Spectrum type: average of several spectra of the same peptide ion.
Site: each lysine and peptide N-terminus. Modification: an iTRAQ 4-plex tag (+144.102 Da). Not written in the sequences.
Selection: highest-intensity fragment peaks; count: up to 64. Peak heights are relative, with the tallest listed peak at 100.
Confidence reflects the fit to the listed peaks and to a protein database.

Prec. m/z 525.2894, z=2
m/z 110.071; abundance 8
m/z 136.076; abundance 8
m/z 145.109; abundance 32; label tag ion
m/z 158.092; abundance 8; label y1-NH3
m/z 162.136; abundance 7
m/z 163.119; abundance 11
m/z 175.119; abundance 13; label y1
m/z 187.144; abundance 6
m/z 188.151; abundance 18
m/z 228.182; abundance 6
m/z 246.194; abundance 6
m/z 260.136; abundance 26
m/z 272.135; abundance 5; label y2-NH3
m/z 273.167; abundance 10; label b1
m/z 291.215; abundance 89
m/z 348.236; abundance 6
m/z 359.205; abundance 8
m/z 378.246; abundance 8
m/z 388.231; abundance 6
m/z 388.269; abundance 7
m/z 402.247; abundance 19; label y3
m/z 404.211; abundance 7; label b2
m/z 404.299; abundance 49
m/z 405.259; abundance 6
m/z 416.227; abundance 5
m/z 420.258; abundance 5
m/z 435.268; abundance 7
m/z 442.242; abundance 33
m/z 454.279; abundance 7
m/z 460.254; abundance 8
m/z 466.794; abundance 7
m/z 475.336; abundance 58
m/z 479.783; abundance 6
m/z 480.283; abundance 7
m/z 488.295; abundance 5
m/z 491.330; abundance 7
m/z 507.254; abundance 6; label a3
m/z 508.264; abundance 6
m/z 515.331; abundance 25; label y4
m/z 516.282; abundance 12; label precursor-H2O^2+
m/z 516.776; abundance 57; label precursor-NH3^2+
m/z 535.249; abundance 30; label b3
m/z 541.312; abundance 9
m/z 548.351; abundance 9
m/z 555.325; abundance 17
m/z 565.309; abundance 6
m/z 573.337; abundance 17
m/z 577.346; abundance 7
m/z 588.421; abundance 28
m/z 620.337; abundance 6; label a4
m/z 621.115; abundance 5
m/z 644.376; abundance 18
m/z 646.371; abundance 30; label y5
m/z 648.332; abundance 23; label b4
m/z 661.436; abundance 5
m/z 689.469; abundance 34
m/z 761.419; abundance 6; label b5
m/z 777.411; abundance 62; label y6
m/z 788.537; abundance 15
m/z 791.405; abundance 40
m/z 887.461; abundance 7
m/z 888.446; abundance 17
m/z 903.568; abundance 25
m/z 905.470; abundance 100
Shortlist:
* QMMILNR 99%
Molecular formula: C41[13C]3H80N13[15N]O11S2; Monoisotopic mass: 1048.5643 Da; Explained intensity: 31%; Bonds covered: 6 of 6; Residues whose order the peaks leave open: none

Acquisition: The sample derives from Plasmodium falciparum. Acquired with HCD fragmentation.